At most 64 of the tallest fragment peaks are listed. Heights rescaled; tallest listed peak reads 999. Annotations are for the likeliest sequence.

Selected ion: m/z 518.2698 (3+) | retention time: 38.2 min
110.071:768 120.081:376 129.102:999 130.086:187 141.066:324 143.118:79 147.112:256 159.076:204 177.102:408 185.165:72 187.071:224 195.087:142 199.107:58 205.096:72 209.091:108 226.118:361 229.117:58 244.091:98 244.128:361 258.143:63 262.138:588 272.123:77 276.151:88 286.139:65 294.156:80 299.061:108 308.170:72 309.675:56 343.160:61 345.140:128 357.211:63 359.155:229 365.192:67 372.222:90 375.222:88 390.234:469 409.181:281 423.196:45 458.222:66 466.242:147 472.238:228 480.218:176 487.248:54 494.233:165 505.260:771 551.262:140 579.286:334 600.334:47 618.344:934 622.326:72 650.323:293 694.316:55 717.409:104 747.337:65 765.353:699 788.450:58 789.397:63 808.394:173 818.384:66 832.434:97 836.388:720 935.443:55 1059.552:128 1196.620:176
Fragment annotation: y1 147.112, y2 262.138, y3 390.234, y4 505.260, y5 618.344, y5^2 309.675, y6 717.409, y7 788.450, y11 1196.620, b2 187.071, b3 244.091, b5 494.233, b7 650.323, b8 765.353, b9 836.388, y1-18 129.102, y1-17 130.086, y2-18 244.128, y3-18 372.222, y4-18 487.248, y5-18 600.334, b8-18 747.337, b9-18 818.384, a2 159.076, a5 466.242, a7 622.326, a9 808.394, internal-HG 195.087, internal-ID 229.117, internal-GVD 272.123, internal-DGL 286.139, internal-HGV 294.156, internal-GLH 308.170, internal-GVDA 343.160, internal-IDK 357.211, internal-DKD 359.155, internal-GLHG 365.192, internal-HGVD 409.181, internal-DGLH 423.196, internal-IDKD 472.238, H immonium 110.071
ID: ADGLHGVDAVIDKDK
P(correct): 0.99
Molecular formula: C66H109N19O24 | Monoisotopic mass: 1551.7893 Da | Share of listed intensity explained: 75% | Bond coverage: 12 of 14 | Source protein: Carbamate kinase (HMPREF9195_01152, A0AA87TGI9) | Location: 201-215 | Observed mass: 1551.788 Da

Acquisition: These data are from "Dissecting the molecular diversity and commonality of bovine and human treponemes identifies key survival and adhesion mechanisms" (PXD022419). Sample details: material: cell pellet. For digestion, trypsin was used. Instrument of acquisition: Q Exactive.